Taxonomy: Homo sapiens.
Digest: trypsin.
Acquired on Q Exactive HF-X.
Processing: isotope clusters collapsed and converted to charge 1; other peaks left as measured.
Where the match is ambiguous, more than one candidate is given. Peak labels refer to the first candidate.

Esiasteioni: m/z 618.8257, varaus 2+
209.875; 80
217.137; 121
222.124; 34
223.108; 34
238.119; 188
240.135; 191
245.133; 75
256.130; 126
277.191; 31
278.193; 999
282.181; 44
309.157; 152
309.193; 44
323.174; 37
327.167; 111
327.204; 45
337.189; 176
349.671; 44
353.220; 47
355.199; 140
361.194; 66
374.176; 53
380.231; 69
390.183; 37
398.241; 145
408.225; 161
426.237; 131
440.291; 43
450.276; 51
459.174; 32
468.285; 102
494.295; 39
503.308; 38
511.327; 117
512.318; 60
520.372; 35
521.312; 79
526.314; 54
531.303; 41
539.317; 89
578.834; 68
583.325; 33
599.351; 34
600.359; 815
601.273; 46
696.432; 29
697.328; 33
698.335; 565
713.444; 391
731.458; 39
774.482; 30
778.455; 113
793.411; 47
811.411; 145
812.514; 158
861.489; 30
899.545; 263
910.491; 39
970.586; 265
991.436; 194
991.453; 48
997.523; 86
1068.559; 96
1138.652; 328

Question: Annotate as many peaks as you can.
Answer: 278.19 y2 +PR(+6.02), 698.34 y6, 349.67 y6++, 811.41 y7 +L, 910.49 y8 +V, 997.52 y9 +S, 1068.56 y10 +A, 240.14 b3 +APA, 327.17 b4 +S, 426.24 b5 +V, 539.32 b6 +L, 778.46 b9 +PAA, 503.31 y5-H3PO4, 600.36 y6-H3PO4, 713.44 y7-H3PO4, 793.41 y7-H2O, 812.51 y8-H3PO4, 899.55 y9-H3PO4, 450.28 y9-H3PO4++, 970.59 y10-H3PO4, 222.12 b3-H2O, 309.16 b4-H2O, 408.23 b5-H2O, 521.31 b6-H2O, 861.49 b10-H3PO4, 398.24 a5, 511.33 a6, 238.12 internal PAS-H2O, 256.13 internal PAS, 282.18 internal LPA, 353.22 internal LPAA, 355.20 internal PASV, 468.29 internal PASVL

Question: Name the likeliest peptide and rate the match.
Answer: APASVLPAAT(+79.97)PR(+6.02) [0.99]

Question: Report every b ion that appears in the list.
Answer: b3, b4, b5, b6 and b9.

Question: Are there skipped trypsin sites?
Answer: Count: 0.